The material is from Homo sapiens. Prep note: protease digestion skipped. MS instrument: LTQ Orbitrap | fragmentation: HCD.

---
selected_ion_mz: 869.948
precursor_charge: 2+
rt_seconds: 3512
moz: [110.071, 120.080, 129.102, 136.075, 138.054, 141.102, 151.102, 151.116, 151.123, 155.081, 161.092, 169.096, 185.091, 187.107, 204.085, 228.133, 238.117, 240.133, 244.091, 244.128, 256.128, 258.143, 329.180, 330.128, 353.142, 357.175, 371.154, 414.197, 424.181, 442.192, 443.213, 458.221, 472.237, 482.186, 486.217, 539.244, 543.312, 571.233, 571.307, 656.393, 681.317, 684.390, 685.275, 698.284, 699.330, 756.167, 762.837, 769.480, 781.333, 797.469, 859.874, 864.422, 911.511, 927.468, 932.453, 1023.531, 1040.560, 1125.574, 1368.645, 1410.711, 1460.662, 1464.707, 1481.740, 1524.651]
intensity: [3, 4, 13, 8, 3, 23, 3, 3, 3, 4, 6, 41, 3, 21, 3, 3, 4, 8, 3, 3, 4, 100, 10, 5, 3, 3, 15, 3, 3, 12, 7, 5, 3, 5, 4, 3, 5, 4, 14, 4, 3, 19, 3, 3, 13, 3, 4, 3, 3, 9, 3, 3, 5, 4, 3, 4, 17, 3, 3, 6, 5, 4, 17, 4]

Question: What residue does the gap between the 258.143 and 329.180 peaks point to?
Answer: gap=71.037; residue=alanine (A); residue mass=71.037

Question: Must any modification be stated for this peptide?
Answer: None to report.

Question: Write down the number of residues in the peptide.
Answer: Number of residues: 17.

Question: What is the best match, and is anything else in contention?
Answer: IKDDVILNEPSADAPAA, probability 99%

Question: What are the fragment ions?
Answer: 258.143 is y3, 169.096 is int AP, 141.102 is int AP-CO, 684.390 is b6, 1481.740 is b14, 1040.560 is b9, 371.154 is int PSAD, 571.307 is b5, 699.330 is y8, 442.192 is int PSADA, 329.180 is y4, 797.469 is b7, 240.133 is y3-H2O, 443.213 is int DDVI, 1410.711 is b13, 161.092 is y2, 330.128 is int DDV, 911.511 is b8, 458.221 is int KDDV, 543.312 is a5, 1023.531 is b9-NH3, 656.393 is a6, 238.117 is int PSA-H2O, 256.128 is int PSA, 1464.707 is b14-NH3, 681.317 is y8-H2O, 244.128 is int KD, 472.237 is b4, 539.244 is int PSADAP, 769.480 is a7, 228.133 is int LN, 185.091 is int PS, 244.091 is int NE, 357.175 is int LNE